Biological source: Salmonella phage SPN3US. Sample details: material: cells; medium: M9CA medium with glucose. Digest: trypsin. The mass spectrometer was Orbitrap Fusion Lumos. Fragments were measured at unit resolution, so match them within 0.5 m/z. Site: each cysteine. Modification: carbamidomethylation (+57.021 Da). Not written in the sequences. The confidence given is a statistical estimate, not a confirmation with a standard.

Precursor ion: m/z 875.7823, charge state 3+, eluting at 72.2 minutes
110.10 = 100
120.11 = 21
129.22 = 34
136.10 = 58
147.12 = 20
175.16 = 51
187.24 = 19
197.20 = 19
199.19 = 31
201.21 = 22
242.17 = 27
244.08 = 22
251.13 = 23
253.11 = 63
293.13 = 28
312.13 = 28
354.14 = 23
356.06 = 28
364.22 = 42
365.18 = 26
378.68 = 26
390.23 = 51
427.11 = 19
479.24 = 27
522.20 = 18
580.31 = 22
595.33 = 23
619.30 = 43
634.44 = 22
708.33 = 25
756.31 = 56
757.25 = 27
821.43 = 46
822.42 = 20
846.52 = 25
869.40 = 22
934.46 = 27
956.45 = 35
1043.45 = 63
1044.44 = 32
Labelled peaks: y1 = 175.16; y3 = 390.23; y4 2+ = 253.11; y5 = 619.30; y6 = 756.31; y6 2+ = 378.68; y7 = 869.40; y8 = 956.45; y9 = 1043.45; y9 2+ = 522.20; y14 2+ = 846.52; b3 = 364.22; b4 = 479.24; b5 = 580.31; b7 = 821.43; b8 = 934.46; a2 = 199.19; immonium H = 110.10; immonium Y = 136.10; y6 13C = 757.25; b7 13C = 822.42; y9 13C = 1044.44
Best match: LLHDTLQIYEDQLSSLHNDSKR, confident, 99%
PTMs: none
Calculated mass: 2624.3194 Da
Precursor error: +2.1 ppm
Precursor neutral mass: 2624.325 Da